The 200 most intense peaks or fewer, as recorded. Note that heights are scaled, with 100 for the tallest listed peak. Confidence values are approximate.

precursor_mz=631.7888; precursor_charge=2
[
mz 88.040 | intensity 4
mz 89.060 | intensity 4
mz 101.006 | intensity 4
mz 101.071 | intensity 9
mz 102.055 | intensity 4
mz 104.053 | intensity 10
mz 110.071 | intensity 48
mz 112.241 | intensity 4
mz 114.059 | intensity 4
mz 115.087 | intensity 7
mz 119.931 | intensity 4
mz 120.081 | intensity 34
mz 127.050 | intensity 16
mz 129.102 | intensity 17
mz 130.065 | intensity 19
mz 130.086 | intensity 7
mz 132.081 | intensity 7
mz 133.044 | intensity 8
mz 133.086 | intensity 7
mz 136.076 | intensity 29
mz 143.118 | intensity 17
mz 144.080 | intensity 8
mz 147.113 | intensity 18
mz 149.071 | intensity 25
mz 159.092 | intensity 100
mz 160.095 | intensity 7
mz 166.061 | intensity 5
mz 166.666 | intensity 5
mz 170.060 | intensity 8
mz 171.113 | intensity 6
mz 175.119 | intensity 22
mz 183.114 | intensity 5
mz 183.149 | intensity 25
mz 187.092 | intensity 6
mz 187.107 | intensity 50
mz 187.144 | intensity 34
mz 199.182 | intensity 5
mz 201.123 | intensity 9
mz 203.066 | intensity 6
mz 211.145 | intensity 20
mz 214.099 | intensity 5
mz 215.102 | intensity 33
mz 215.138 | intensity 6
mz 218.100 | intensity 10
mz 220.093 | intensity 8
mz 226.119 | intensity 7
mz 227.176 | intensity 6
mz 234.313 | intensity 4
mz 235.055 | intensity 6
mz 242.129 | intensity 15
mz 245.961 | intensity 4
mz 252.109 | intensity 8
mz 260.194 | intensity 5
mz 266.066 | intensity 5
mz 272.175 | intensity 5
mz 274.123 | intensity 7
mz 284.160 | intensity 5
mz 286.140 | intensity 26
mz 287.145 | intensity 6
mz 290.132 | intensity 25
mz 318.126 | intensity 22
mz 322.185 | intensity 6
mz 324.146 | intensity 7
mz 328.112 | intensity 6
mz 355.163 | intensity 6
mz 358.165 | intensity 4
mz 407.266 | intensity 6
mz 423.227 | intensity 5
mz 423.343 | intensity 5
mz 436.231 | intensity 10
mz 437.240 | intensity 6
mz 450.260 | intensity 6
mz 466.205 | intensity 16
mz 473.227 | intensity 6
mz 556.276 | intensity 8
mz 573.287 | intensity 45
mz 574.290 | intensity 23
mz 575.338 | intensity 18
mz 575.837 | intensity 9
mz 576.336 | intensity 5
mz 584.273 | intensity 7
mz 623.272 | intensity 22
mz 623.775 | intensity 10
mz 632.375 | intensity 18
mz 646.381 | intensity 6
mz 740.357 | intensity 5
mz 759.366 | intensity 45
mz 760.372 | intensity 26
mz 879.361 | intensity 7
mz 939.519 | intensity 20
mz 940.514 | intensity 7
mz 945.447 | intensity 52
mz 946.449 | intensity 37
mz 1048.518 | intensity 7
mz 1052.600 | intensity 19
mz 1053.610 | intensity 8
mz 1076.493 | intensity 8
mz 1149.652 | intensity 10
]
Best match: WMWWHNFR
Est. probability: 99%
Close rivals: -
Mods: none
Elemental formula: C63H75N17O10S
Theoretical neutral mass: 1261.5604 Da
Matched intensity: 41%
Bond coverage: 7 of 7
Precursor neutral mass: 1261.563 Da
Residues whose order the peaks leave open: none
Assignments:
mz,ion
159.092,imm. W
945.447,y6
110.071,imm. H
759.366,y5
573.287,y4
946.449,y6 isotope
120.081,imm. F
760.372,y5 isotope
290.132,a2
574.290,y4 isotope
623.272,precursor-NH3++
175.119,y1
318.126,b2
104.053,imm. M
436.231,y3
623.775,precursor-NH3++ isotope
1076.493,y7
160.095,imm. W isotope
473.227,y6++
322.185,y2

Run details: Species of origin: Homo sapiens. Recorded for this sample: material: cells; genotype: EGFR S1039A; extract: EGFR immunoprecipitate; method: AP-MS, Q Exactive. Fragmentation = HCD.